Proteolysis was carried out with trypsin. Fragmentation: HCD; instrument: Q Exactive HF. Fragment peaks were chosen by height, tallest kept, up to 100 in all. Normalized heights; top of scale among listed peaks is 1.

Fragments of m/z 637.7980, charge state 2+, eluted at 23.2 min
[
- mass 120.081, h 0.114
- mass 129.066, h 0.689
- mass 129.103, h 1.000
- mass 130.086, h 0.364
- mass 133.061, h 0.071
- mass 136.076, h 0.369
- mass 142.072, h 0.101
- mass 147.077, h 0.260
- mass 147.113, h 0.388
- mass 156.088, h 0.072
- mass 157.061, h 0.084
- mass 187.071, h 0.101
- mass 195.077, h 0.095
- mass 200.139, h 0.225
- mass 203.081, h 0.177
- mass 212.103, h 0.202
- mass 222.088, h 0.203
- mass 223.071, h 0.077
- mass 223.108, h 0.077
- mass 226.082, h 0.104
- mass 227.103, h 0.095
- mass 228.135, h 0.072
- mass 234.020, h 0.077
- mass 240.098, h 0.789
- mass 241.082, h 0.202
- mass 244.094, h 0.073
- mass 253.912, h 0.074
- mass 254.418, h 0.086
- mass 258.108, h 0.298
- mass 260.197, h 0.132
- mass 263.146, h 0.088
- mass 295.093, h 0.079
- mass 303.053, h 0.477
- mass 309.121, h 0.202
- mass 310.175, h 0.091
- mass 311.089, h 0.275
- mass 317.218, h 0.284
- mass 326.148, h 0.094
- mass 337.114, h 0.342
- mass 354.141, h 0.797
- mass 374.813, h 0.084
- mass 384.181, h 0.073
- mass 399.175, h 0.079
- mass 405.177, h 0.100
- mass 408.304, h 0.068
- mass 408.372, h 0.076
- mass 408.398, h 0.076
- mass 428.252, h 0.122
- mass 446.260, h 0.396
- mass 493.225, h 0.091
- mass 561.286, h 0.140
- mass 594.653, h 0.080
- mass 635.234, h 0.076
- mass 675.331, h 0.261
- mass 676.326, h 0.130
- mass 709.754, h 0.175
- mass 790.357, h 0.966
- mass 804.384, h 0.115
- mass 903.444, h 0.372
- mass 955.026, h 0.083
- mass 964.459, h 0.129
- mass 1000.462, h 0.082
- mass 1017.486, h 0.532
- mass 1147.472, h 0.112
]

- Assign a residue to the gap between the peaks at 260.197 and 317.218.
  The gap amounts to 57.021; the matching residue is glycine (G) at residue mass 57.021.

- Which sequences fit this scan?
  - EQNLDNDEGLK (firm, 99%)

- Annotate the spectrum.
  147.113 is y1+ +K | 260.197 is y2+ +L | 317.218 is y3+ +G | 446.260 is y4+ +E | 561.286 is y5+ +D | 675.331 is y6+ +N | 790.357 is y7+ +D | 903.444 is y8+ +L | 1017.486 is y9+ +N | 258.108 is b2+ +EQ | 129.103 is y1-H2O+ | 130.086 is y1-NH3+ | 428.252 is y4-H2O+ | 1000.462 is y9-NH3+ | 240.098 is b2-H2O+ | 241.082 is b2-NH3+ | 354.141 is b3-H2O+ | 187.071 is int. EG | 200.139 is int. NL-CO | 228.135 is int. NL

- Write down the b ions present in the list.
  b2.

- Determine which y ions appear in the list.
  y1, y2, y3, y4, y5, y6, y7, y8 and y9.

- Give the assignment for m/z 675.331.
  For m/z 675.331, the assignment is y6+: the last 6 residues (NDEGLK), charge 1+.

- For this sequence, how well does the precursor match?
  theoretical_mz=637.7966; error=+2.2 ppm.